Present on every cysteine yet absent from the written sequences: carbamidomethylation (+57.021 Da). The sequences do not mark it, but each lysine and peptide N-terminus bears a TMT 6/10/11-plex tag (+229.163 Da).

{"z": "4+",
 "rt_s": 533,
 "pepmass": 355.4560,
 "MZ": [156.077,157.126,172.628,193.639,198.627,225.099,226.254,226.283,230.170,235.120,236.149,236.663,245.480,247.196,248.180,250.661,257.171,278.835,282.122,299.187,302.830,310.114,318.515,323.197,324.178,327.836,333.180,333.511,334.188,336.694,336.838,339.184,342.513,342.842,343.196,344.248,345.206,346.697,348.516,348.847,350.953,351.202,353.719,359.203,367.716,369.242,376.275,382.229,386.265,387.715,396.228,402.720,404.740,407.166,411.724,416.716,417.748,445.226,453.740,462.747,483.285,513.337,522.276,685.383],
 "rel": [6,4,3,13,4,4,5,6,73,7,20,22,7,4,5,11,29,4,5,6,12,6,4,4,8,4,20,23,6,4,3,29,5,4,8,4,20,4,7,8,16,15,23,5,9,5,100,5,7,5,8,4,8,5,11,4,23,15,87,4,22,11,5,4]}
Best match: RNPHGDHK
Posterior probability: 99%
Precursor mass error: +0.3 ppm; Share of listed intensity explained: 62%; Cleavages seen: 7 of 7; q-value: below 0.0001; Protein: 5'-3' exoribonuclease 1 (XRN1, Q8IZH2); Protein positions: 943-950; Neutral mass: 1417.795 Da
Annotation: b1++ = 193.639; cleaved tag = 230.170; int(PH) = 235.120; b4+++ = 245.480; b2++ = 250.661; y2++ = 257.171; b3++ = 299.187; b6+++ = 302.830; int(HGD) = 310.114; y4-H2O++ = 334.188; y4++ = 343.196; b7+++ = 348.516; b7+++ isotope = 348.847; parent-H2O++++ = 350.953; parent-NH3++++ = 351.202; b4-NH3++ = 359.203; b4++ = 367.716; y1 = 376.275; b5-NH3++ = 387.715; b5++ = 396.228; y5-H2O++ = 402.720; int(PHGD) = 407.166; y5++ = 411.724; b6-NH3++ = 445.226; b6++ = 453.740; b2-NH3 = 483.285; y2 = 513.337; b7++ = 522.276; y4 = 685.383

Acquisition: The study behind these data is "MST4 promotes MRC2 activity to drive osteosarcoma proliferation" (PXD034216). The sample under study is from Homo sapiens. Experimental condition: strain: SaOS-2; material: osteosarcoma cells; tmt mix: MST4 overexpression and empty vector control, three replicates each. The proteins underwent trypsin digestion. Spectra from Orbitrap Fusion, fragmentation method HCD.